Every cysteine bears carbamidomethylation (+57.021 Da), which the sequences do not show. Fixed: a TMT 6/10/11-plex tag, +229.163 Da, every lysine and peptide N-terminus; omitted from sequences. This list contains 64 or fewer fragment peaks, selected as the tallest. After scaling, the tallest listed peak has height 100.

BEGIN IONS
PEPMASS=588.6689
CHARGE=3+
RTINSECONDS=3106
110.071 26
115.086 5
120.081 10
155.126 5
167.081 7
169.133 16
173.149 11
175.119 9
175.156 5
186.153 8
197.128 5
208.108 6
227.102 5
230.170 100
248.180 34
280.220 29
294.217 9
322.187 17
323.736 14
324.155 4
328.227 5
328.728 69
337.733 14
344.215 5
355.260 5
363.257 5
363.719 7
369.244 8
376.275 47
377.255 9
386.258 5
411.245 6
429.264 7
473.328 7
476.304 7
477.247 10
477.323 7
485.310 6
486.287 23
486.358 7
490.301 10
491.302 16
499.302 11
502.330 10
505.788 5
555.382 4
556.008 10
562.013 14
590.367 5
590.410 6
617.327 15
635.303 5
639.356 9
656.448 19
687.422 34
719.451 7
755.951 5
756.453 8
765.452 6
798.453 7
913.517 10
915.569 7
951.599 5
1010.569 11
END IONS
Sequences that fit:
- KS(+79.97)PPEPVDK [99%]
Precursor error: +0.6 ppm | Intensity explained: 46% | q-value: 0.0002 | Taxon: Homo sapiens | Measured neutral mass: 1762.985 Da | Order taken from the database: P4-E5
Fragment matches:
230.170  intact tag
294.217  b1^2
324.155  internal-PPE
328.728  b2-98^2
344.215  y4^2
376.275  y1
377.255  b3-98^2
490.301  b5-98^2
491.302  y2
505.788  y7^2
556.008  precursor-98^3
590.367  y3
635.303  internal-PPEPVD
656.448  b2-98
687.422  y4
798.453  y5-18
913.517  y6
1010.569  y7

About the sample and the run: The sample was sourced from Homo sapiens. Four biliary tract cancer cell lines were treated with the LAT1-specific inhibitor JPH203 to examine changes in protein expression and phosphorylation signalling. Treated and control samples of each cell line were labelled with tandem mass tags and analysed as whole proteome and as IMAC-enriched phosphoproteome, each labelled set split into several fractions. Experimental condition: strain: HuCCT1; material: biliary tract cancer cells; extract: IMAC phosphopeptide enrichment. The protease here was trypsin. Mass spectrometer: Q Exactive.